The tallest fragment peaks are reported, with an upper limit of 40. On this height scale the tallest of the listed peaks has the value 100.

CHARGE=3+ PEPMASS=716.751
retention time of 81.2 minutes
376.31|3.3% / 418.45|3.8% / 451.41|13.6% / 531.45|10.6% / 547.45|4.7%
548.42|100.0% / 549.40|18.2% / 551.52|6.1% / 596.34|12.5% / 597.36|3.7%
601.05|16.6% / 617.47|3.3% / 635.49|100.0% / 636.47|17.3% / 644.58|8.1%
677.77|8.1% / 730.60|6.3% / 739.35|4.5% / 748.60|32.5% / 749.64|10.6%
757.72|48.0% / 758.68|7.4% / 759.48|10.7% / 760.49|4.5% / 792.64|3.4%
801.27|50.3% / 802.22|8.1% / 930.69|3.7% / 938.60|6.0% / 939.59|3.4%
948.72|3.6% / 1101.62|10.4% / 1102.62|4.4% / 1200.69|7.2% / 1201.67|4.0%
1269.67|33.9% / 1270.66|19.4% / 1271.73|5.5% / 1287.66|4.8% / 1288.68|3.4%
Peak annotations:
418.45  b1+
451.41  y1+
531.45  b2+
548.42  y2+
549.40  y2+ 13C
551.52  b6++
601.05  b7++
617.47  y3-H2O+
635.49  y3+
636.47  y3+ 13C
644.58  b8++
730.60  y4-H2O+
748.60  y4+
749.64  y4+ 13C
757.72  b10++
801.27  b11++
930.69  y6-H2O+
938.60  b5+
939.59  b5+ 13C
948.72  y6+
1101.62  b6+
1102.62  b6+ 13C
1200.69  b7+
1201.67  b7+ 13C
1287.66  b8+
1288.68  b8+ 13C
Likeliest peptide: [iTRAQ8plex]-LIYEDYVSILSPK[iTRAQ8plex]
P(correct): 99%
Alternative assignments: none found
Chemical formula: C87[13C]14H162N20[15N]2O28 | Calculated monoisotopic mass: 2147.2339 Da | Matched intensity: 79% | Bonds covered: 10 of 12 | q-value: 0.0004 | Observed mass: 2147.231 Da | Residues whose order the peaks leave open: Y3-D5

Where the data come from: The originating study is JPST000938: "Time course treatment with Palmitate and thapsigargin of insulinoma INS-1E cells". Derived from Rattus rattus. Experimental condition: material: INS-1E insulinoma cells; strain: INS-1E. Proteolytic enzyme: trypsin. Mass spectrometer: LTQ Orbitrap Velos. Fragmentation method: CID. Expect fragment mass errors of up to 0.5 m/z.